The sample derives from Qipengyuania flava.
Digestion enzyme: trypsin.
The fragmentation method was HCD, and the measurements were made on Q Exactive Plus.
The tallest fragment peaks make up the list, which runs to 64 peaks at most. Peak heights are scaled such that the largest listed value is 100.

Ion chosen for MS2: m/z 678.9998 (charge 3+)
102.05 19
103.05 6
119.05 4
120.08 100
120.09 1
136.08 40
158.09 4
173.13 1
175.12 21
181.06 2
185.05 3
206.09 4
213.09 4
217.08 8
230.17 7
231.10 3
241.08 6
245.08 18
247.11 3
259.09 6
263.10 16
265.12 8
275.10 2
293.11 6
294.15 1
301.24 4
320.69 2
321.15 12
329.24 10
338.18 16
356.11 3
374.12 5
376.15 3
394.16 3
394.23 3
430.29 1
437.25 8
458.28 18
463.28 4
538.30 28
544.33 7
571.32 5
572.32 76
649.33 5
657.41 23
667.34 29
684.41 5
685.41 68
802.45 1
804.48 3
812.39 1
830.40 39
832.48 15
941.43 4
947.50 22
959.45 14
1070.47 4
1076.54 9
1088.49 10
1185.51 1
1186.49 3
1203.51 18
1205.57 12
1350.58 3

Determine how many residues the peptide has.
Residues: 14.

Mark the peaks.
175.12: y1 +R; 338.18: y2 +Y; 437.25: y3 +V; 538.30: y4 +T; 667.34: y5 +E; 830.40: y6 +Y; 959.45: y7 +E; 1088.49: y8 +E; 1203.51: y9 +D; 1350.58: y10 +F; 329.24: b1 +[TMT6plex]-V; 458.28: b2 +E; 572.32: b3 +N; 685.41: b4 +L; 832.48: b5 +F; 947.50: b6 +D; 1076.54: b7 +E; 158.09: y1-NH3; 321.15: y2-NH3; 649.33: y5-H2O; 812.39: y6-H2O; 941.43: y7-H2O; 1070.47: y8-H2O; 1185.51: y9-H2O; 1186.49: y9-NH3; 301.24: a1; 430.29: a2; 544.33: a3; 657.41: a4; 804.48: a5; 213.09: int. ET-H2O; 217.08: int. DE-CO; 231.10: int. ET; 241.08: int. EE-H2O; 245.08: int. DE; 259.09: int. EE; 263.10: int. FD; 265.12: int. EY-CO; 275.10: int. EY-H2O; 293.11: int. EY; 356.11: int. DEE-H2O; 374.12: int. DEE; 376.15: int. YET-H2O; 394.16: int. YET; 102.05: Imm-E; 120.08: Imm-F; 136.08: Imm-Y; 230.17: whole tag

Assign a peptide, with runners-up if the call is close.
[TMT6plex]-VENLFDEEYETVYR
Reliability: 0.99

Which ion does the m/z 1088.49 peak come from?
The ion observed at m/z 1088.49 is y8. It represents the last 8 residues (EEYETVYR), charge 1+.

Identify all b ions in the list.
b1, b2, b3, b4, b5, b6 and b7.

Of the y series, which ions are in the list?
y1, y2, y3, y4, y5, y6, y7, y8, y9 and y10.

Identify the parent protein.
TonB-dependent receptor (D0Y83_00290, A0A5P6N7C1), residues 598 to 611.